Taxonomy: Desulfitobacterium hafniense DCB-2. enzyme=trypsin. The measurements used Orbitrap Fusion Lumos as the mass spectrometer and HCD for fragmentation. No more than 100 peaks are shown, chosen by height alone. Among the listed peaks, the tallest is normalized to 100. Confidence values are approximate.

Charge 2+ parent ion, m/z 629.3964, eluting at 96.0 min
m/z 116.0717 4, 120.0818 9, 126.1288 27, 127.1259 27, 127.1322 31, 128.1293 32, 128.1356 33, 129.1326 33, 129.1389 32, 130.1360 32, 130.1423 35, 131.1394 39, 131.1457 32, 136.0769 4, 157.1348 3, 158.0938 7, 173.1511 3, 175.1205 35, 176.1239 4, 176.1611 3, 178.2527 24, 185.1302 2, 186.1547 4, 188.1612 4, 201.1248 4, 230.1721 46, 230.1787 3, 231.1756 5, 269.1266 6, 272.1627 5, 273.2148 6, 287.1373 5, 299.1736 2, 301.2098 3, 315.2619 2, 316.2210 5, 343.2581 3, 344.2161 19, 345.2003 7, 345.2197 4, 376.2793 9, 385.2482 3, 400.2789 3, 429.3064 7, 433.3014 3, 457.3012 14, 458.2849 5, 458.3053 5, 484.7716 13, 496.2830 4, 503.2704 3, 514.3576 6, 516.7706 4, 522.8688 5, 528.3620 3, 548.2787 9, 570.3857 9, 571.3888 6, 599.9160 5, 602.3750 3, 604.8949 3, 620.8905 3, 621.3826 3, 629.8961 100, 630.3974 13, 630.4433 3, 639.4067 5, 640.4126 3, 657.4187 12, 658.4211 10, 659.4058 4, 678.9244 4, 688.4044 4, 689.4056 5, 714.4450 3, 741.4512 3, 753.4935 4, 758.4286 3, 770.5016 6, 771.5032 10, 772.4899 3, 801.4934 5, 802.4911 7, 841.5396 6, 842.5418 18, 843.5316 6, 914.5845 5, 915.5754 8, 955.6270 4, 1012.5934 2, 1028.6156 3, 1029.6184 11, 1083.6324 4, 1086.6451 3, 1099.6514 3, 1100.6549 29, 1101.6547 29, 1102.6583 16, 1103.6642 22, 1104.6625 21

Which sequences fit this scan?
1. (+229.16)-NIISLAIQ(+0.98)R: firm, 98%

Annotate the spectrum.
230.1721 -> tag ion | 131.1394 -> reporter | 130.1423 -> reporter | 175.1205 -> y_1 | 128.1356 -> reporter | 129.1326 -> reporter | 128.1293 -> reporter | 130.1360 -> reporter | 129.1389 -> reporter | 131.1457 -> reporter | 127.1322 -> reporter | 126.1288 -> reporter | 127.1259 -> reporter | 344.2161 -> b_1 | 457.3012 -> b_2 | 657.4187 -> b_4 | 570.3857 -> b_3 | 158.0938 -> y_1-17 | 429.3064 -> a_2 | 841.5396 -> b_6 | 770.5016 -> b_5 | 571.3888 -> b_3 13C | 458.3053 -> b_2 13C | 231.1756 -> tag ion 13C | 287.1373 -> y_2-17 | 801.4934 -> y_7 | 639.4067 -> b_4-18 | 272.1627 -> int(SLA) | 316.2210 -> a_1 | 176.1239 -> y_1 13C | 688.4044 -> y_6 | 345.2197 -> b_1 13C | 640.4126 -> b_4-18 13C | 385.2482 -> int(ISLA)

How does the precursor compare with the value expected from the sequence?
The m/z calculates to 629.3900, so the error is +10.1 ppm.